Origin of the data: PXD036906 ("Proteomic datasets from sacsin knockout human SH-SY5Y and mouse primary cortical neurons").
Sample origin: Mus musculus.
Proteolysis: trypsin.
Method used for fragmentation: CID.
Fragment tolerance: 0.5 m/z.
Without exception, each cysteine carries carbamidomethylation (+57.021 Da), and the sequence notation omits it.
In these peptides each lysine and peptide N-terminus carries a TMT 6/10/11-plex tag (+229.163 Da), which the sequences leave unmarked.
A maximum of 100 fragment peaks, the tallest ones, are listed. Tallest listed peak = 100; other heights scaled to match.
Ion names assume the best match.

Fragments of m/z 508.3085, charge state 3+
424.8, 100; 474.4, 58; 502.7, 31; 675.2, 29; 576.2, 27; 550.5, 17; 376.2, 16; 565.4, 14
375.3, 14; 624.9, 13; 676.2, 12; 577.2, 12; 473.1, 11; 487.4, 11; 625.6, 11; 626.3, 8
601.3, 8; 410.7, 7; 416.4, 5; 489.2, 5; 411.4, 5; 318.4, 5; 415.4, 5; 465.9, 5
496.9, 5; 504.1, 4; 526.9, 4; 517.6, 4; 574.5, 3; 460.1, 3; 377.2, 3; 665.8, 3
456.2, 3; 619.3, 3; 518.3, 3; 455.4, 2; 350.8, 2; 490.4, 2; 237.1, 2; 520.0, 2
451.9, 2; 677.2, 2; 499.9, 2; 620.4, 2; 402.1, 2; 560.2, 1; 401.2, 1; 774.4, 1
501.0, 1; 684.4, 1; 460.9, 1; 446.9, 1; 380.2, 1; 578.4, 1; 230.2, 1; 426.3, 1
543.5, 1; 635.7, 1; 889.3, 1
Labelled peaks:
* 375.3 = b5++
* 376.2 = y1+
* 377.2 = y1+ isotope
* 424.8 = b6++
* 474.4 = b7++
* 489.2 = y2+
* 490.4 = y2+ isotope
* 517.6 = b8++
* 550.5 = y8++
* 565.4 = b9-H2O++
* 576.2 = y3+
* 577.2 = y3+ isotope
* 675.2 = y4+
* 676.2 = y4+ isotope
Top hit: GHPNNVVSIK
Confidence: firm, 99%
Also possible: none found
Theoretical neutral mass: 1521.9033 Da
Error: +0.2 ppm
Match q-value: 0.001
Protein: Kinesin-like protein KIF21B (Kif21b, Q9QXL1)
Residues: 1348-1357
Protein's organism: Mus musculus
Measured neutral mass: 1521.904 Da